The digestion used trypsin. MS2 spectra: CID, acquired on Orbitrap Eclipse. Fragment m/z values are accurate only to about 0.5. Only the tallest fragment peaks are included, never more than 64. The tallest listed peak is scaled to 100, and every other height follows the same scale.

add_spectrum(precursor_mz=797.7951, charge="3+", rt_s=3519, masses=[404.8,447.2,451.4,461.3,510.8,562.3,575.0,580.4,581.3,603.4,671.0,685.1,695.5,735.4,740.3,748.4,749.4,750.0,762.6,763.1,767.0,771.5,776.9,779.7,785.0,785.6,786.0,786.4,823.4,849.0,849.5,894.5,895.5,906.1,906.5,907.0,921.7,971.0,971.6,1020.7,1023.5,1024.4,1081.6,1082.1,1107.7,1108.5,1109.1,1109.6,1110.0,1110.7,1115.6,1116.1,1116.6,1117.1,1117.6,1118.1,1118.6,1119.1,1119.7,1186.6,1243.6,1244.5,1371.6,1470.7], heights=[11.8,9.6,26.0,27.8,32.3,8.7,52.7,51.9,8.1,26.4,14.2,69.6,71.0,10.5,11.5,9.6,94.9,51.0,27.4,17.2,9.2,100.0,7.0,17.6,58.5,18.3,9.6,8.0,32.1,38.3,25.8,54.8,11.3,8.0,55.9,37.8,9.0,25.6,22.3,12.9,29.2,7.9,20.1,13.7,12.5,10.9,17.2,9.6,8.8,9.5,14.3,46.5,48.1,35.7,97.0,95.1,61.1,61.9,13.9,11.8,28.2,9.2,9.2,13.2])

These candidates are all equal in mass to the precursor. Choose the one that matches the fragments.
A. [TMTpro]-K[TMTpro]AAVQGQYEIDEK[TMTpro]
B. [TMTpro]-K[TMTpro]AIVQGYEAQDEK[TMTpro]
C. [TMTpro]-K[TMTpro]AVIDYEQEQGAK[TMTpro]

[TMTpro]-K[TMTpro]AIVQGYEAQDEK[TMTpro], candidate B.

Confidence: 99%
Peak labels:
749.4,b8++
695.5,y3+
685.1,b7++
785.0,b9++
906.5,b11++
894.5,y5+
575.0,b5++
580.4,y2+
849.0,b10++
510.8,b4++
823.4,y4+
1023.5,y6+
1243.6,y8+
461.3,b3++
603.4,b6++
451.4,y1+
971.0,b12++
1470.7,y10+
1020.7,b4+
1186.6,y7+
404.8,b2++
895.5,y5+ iso1
1244.5,y8+ iso1
1371.6,y9+
921.7,b3+
562.3,y2-H2O+
581.3,y2+ iso1
1024.4,y6+ iso1
776.9,b9-NH3++